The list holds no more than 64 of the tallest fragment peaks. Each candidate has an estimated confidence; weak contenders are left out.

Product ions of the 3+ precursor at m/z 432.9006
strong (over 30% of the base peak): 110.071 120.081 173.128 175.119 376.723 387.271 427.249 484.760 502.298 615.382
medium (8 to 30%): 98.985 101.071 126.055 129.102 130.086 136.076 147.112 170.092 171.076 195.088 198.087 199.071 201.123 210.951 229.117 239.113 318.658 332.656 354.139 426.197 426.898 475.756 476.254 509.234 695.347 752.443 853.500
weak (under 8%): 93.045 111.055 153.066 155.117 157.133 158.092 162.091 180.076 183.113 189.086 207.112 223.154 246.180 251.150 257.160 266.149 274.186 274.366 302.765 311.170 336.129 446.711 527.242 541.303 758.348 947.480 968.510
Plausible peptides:
1. QSIDTHLDLVR [firm, 99%]
Modified residues: none
Molecular formula: C55H93N17O19
Theoretical neutral mass: 1295.6834 Da
Error: -2.6 ppm
Share of listed intensity explained: 72%
Cleavages seen: 9 of 10
Observed mass: 1295.680 Da
Order taken from the database: Q1-S2
Ions assigned: 101.07 a1+ | 110.07 immonium H | 158.09 y1-NH3+ | 173.13 int. SI-CO | 175.12 y1+ | 183.11 int. SI-H2O | 198.09 b2-H2O+ | 199.07 b2-NH3+ | 201.12 int. SI | 223.15 int. HL-CO | 229.12 int. ID | 239.11 int. TH | 251.15 int. HL | 257.16 y2-NH3+ | 274.19 y2+ | 311.17 b3-H2O+ | 332.66 b6-H2O++ | 336.13 int. DTH-H2O | 354.14 int. DTH | 376.72 y6++ | 387.27 y3+ | 426.20 b4-H2O+ | 426.90 precursor-H2O+++ | 427.25 y7++ | 446.71 b8-H2O++ | 475.76 y8-H2O++ | 476.25 y8-H2O++ iso1 | 484.76 y8++ | 502.30 y4+ | 527.24 b5-H2O+ | 541.30 y9++ | 615.38 y5+ | 752.44 y6+ | 968.51 y8+

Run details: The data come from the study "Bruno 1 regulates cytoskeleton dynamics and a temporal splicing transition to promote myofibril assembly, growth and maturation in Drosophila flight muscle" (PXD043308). Source organism: Drosophila melanogaster. Sample details: material: flight muscle. The digestion used trypsin. Tandem mass spectra were obtained on Q Exactive HF by means of HCD fragmentation.